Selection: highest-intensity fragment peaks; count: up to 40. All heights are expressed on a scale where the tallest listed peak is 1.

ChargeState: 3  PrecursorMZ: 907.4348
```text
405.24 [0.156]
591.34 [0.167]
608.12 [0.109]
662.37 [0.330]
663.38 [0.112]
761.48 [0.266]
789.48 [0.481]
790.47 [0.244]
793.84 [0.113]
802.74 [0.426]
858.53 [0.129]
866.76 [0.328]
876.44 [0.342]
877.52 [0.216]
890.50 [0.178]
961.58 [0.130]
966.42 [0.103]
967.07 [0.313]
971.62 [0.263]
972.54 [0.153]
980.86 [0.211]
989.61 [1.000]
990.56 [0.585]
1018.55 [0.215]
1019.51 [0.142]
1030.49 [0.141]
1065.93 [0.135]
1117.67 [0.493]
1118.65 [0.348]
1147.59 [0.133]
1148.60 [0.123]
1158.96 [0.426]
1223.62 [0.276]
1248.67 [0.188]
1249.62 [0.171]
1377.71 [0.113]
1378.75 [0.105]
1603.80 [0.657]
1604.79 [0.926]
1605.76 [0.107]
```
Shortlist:
1) QVC(cam)GDSIK(tmt)PEETEQEVAADETR, 99%
PTMs: carbamidomethylation on C3 and a TMT 6/10/11-plex tag on K8
Error: +0.6 ppm
Share of listed intensity explained: 51%
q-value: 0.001
From protein: Target of EGR1 protein 1 (TOE1, Q96GM8)
Residues the ladder does not order: Q1-K8, A18-D19, E20-R22
Ions assigned:
```text
405.24 [0.156] <y3>
591.34 [0.167] <y5>
608.12 [0.109] <b9²⁺>
662.37 [0.330] <y6>
663.38 [0.112] <y6+i>
761.48 [0.266] <y7>
789.48 [0.481] <?>
790.47 [0.244] <?>
793.84 [0.113] <?>
802.74 [0.426] <y14²⁺>
858.53 [0.129] <?>
866.76 [0.328] <?>
876.44 [0.342] <?>
877.52 [0.216] <?>
890.50 [0.178] <y8>
961.58 [0.130] <?>
966.42 [0.103] <?>
967.07 [0.313] <?>
971.62 [0.263] <b15-H2O²⁺>
972.54 [0.153] <?>
980.86 [0.211] <b15²⁺ or y15²⁺>
989.61 [1.000] <?>
990.56 [0.585] <?>
1018.55 [0.215] <y9>
1019.51 [0.142] <y9+i>
1030.49 [0.141] <b16²⁺>
1065.93 [0.135] <b17²⁺>
1117.67 [0.493] <b8>
1118.65 [0.348] <b8+i>
1147.59 [0.133] <y10>
1148.60 [0.123] <y10+i>
1158.96 [0.426] <b19²⁺>
1223.62 [0.276] <?>
1248.67 [0.188] <y11>
1249.62 [0.171] <y11+i>
1377.71 [0.113] <y12>
1378.75 [0.105] <y12+i>
1603.80 [0.657] <y14>
1604.79 [0.926] <?>
1605.76 [0.107] <?>
```

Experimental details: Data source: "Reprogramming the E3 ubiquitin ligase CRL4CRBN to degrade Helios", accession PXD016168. Taxon: Homo sapiens. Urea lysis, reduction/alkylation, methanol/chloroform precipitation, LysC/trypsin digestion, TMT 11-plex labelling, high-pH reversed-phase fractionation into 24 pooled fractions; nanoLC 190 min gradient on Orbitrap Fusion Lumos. Experimental condition: run type: fraction series; strain: Jurkat; material: cells; health: T-cell acute lymphoblastic leukemia cell line; time: 4 hours; tmt channels: vehicle (DMSO) x3, ALV1 1 µM, ALV2 1 µM; fraction: 13. The peptides result from digestion with trypsin. MS2 spectra: CID, acquired on Orbitrap Fusion Lumos. Fragments were measured at unit resolution, so match them within 0.5 m/z.